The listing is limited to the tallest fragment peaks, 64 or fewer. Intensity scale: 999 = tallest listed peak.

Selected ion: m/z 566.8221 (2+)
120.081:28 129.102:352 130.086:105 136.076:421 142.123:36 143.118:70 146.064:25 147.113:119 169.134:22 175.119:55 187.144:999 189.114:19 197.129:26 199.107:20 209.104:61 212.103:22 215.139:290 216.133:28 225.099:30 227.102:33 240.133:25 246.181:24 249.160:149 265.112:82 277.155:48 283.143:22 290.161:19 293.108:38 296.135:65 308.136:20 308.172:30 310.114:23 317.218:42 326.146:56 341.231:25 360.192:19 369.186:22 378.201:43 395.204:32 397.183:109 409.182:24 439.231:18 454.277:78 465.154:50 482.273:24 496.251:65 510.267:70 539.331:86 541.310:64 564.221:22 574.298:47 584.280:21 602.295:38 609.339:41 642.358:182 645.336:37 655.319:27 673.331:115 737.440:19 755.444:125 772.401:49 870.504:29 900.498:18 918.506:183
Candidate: TLYLTSHAVK
Reliability: near certain
Alternative assignments: none in contention
Modified residues: none | Chemical formula: C52H85N13O15 | Mass error: +0.7 ppm | Share of listed intensity explained: 73% | Taxon: Treponema denticola
Ion assignments:
ion	m/z
y1	147.113
y2	246.181
y3	317.218
y4	454.277
y5	541.310
y6	642.358
y7	755.444
y8	918.506
b2	215.139
b3	378.201
y1-H2O	129.102
y1-NH3	130.086
y8-H2O	900.498
b2-H2O	197.129
b3-H2O	360.192
a2	187.144
int HA	209.104
int SH	225.099
int LY-CO	249.160
int LY	277.155
int SHA	296.135
int TSH-H2O	308.136
int HAV	308.172
int TSH	326.146
int SHAV	395.204
int TSHA	397.183
int LTSH	439.231
imm. Y	136.076

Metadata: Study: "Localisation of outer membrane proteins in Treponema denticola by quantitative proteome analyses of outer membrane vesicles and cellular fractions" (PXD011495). The analysed material came from Treponema denticola ATCC 35405. SDS-PAGE for 6 min, in-gel trypsin digestion, Orbitrap (Q Exactive) LC-MS/MS, label-free quantification with MaxQuant. Digestion enzyme: trypsin. Acquired on Q Exactive with HCD.